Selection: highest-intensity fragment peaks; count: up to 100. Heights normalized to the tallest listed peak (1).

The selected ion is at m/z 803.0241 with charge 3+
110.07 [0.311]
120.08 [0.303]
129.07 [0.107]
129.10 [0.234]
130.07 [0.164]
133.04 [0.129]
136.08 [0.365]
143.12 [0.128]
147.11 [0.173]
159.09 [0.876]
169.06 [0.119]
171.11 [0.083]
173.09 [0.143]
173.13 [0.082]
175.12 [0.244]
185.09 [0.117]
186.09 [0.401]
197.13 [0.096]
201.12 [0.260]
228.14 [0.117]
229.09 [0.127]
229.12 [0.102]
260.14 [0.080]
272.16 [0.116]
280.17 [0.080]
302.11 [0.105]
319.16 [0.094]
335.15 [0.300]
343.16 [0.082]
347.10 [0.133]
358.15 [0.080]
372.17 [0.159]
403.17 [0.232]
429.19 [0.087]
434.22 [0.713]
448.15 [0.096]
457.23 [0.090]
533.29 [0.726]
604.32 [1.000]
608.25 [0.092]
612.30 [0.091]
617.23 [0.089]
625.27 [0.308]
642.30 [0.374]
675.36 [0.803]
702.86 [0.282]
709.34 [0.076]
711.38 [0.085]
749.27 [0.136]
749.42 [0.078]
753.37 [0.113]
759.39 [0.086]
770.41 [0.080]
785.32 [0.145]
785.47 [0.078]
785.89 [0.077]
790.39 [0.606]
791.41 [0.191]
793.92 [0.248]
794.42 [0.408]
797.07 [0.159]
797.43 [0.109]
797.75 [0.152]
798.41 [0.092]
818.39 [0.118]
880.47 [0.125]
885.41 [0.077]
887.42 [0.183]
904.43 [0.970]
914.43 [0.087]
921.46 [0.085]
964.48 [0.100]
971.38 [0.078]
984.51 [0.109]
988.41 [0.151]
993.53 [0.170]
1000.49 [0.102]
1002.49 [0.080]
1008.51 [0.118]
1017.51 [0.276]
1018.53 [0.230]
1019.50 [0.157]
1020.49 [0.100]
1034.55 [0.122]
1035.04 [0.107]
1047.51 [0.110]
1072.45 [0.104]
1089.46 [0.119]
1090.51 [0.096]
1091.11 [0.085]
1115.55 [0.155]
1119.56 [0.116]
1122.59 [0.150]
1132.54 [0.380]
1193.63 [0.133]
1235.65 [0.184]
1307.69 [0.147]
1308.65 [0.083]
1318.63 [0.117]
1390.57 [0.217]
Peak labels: 175.12 y1 +R, 335.15 y2 +C[+57.0215], 434.22 y3 +V, 533.29 y4 +V, 604.32 y5 +A, 675.36 y6 +A, 790.39 y7 +D, 904.43 y8 +N, 1017.51 y9 +L, 1132.54 y10 +D, 1318.63 y11 +W, 186.09 b2 +GQ, 372.17 b3 +W, 429.19 b4 +G, 642.30 b6 +NV, 887.42 y8-NH3, 1000.49 y9-NH3, 169.06 b2-NH3, 625.27 b6-NH3, 971.38 b9-NH3, 143.12 int. AV-CO, 171.11 int. AV, 201.12 int. DL-CO, 228.14 int. LN, 229.12 int. DL, 302.11 int. WD, 343.16 int. DLN, 347.10 int. C[+57.0215]GE, 448.15 int. C[+57.0215]GET, 133.04 imm. C(cam), 159.09 imm. W
Ranking:
* GQWGNVC[+57.0215]GETWDLNDAAVVC[+57.0215]R (0.99)
Mods: carbamidomethylation on C7 and carbamidomethylation on C20 | Chemical formula: C101H151N31O34S2 | Theoretical neutral mass: 2406.0481 Da | Mass error: +1.0 ppm | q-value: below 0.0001 | Precursor neutral mass: 2406.050 Da

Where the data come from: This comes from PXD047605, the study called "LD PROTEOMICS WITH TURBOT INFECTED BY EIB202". Organism(s): Scophthalmus maximus. Digested with trypsin. The fragmentation method was HCD, and the measurements were made on Q Exactive HF.